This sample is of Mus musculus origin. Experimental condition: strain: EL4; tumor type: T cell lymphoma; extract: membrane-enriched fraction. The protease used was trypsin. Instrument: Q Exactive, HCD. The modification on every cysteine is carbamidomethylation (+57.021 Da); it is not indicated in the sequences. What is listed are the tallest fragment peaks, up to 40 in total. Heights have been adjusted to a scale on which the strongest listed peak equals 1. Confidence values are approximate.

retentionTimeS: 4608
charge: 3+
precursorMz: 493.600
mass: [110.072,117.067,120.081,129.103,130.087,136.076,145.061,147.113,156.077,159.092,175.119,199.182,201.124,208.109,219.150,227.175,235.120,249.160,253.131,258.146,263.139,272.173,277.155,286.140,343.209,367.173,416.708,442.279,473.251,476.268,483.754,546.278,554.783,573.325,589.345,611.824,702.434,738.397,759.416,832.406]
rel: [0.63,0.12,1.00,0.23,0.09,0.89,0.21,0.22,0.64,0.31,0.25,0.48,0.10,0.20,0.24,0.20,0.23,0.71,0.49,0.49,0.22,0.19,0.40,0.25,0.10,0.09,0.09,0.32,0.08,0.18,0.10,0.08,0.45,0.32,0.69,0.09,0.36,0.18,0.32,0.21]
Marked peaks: H immonium 110.072, a2 117.067, Y immonium 136.076, b2 145.061, y1 156.077, y2-H2O 235.120, y2 253.131, b3 258.146, y3 367.173, y7++ 416.708, y8++ 473.251, y9++ 554.783, y7 832.406
Rank 1: SGLIYLTNHINPH - secure
Mods: none
Calculated monoisotopic mass: 1477.7678 Da
Matched intensity: 37%
Organism: Mus musculus
Order not shown by the fragments: S1-G2, T7-I10